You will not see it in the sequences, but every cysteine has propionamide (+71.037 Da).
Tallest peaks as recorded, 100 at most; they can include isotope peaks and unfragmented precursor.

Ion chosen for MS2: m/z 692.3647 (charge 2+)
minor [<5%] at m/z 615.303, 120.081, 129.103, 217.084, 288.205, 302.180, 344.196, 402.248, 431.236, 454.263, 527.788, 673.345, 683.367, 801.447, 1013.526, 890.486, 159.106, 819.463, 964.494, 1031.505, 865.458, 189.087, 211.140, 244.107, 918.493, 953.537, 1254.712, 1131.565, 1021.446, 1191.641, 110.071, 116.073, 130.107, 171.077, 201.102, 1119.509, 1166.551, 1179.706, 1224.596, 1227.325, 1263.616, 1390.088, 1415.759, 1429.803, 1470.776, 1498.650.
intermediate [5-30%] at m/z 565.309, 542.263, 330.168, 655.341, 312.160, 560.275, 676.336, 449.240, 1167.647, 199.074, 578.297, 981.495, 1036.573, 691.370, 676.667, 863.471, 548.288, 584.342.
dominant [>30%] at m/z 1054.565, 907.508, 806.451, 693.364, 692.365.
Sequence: ESIFTIQYNIR
How sure: 0.99
Modified residues: none
Cleavages seen: 8 of 10
Protein match: Myosin-7B (LOC127361202, A0A8P4GME8)
Protein's organism: Dicentrarchus labrax
Observed mass: 1382.715 Da
Residues the ladder does not order: I6-Q7, I10-R11
Peak assignments: immonium F = 120.08, a2 = 189.09, b2-H2O = 199.07, b2 = 217.08, y2 = 288.21, b3-H2O = 312.16, b3 = 330.17, y3 = 402.25, internal-SIFT = 449.24, y7++ = 454.26, y8++ = 527.79, y4-NH3 = 548.29, b5-H2O = 560.28, y4 = 565.31, y9++ = 584.34, b6-H2O = 673.35, y5-NH3 = 676.34, prec-H2O++ = 683.37, prec++ = 692.37, y6 = 806.45, y7-NH3 = 890.49, y7 = 907.51, b8-H2O = 964.49, y8-H2O = 1036.57, y8 = 1054.57, y9 = 1167.65, y10 = 1254.71

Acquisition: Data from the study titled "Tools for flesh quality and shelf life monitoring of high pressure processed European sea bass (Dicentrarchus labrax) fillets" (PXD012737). Sample: Dicentrarchus labrax. Sample details: run type: pooled QC. The protease used was trypsin. MS used: TripleTOF 5600.